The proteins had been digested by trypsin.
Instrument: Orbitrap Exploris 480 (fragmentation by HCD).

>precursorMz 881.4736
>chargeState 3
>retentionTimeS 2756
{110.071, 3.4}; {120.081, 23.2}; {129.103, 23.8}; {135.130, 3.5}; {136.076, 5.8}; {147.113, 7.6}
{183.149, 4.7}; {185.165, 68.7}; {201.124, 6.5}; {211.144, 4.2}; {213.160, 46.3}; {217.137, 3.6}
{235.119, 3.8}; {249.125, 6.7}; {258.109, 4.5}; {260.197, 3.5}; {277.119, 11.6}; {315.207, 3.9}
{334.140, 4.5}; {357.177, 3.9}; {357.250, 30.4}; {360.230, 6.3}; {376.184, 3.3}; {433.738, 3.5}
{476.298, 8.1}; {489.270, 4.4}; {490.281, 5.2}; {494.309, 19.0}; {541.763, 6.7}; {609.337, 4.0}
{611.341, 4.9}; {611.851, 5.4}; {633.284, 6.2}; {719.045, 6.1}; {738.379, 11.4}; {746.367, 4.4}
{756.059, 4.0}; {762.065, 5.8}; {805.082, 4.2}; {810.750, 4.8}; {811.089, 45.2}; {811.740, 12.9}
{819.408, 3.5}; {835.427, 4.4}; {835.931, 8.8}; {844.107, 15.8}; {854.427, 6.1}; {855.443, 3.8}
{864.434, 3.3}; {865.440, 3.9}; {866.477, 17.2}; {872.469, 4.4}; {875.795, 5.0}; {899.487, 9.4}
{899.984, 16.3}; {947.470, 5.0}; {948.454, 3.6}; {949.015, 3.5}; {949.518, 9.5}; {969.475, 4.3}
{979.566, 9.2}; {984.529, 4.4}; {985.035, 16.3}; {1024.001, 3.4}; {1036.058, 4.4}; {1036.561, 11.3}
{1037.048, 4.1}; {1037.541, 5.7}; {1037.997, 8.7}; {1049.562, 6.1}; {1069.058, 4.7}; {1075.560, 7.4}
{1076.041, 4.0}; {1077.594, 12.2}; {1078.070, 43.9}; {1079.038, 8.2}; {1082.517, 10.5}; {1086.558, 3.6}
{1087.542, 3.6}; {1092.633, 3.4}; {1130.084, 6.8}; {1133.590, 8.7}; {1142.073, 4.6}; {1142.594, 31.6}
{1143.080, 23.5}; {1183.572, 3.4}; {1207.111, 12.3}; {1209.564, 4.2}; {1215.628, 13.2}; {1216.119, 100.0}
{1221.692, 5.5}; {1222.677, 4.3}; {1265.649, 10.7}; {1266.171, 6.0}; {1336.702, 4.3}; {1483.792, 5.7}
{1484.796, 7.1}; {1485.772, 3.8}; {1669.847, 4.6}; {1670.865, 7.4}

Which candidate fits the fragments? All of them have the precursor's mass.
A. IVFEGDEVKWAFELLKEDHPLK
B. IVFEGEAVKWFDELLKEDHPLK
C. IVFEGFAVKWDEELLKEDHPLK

B, i.e. IVFEGEAVKWFDELLKEDHPLK.

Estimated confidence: confident
Fragment assignments:
147.113: y1
260.197: y2
357.250: y3
494.309: y4
609.337: y5
738.379: y6
866.477: y7
433.738: y7^2
979.566: y8
490.281: y8^2
1092.633: y9
1221.692: y10
611.341: y10^2
1336.702: y11
1483.792: y12
1669.847: y13
835.427: y13^2
899.487: y14^2
949.015: y15^2
984.529: y16^2
1142.073: y19^2
1215.628: y20^2
810.750: y20^3
213.160: b2
360.230: b3
489.270: b4
746.367: b7
129.103: y1-18
476.298: y4-18
1069.058: y18-17^2
1133.590: y19-17^2
1207.111: y20-17^2
1142.594: b10-17
1183.572: b20-17^2
185.165: a2
875.795: p-17^3
258.109: internal GEA
334.140: internal FEG
357.177: internal GEAV
110.071: imm H
120.081: imm F
835.931: y13^2+i
899.984: y14^2+i
1484.796: y12+i
1670.865: y13+i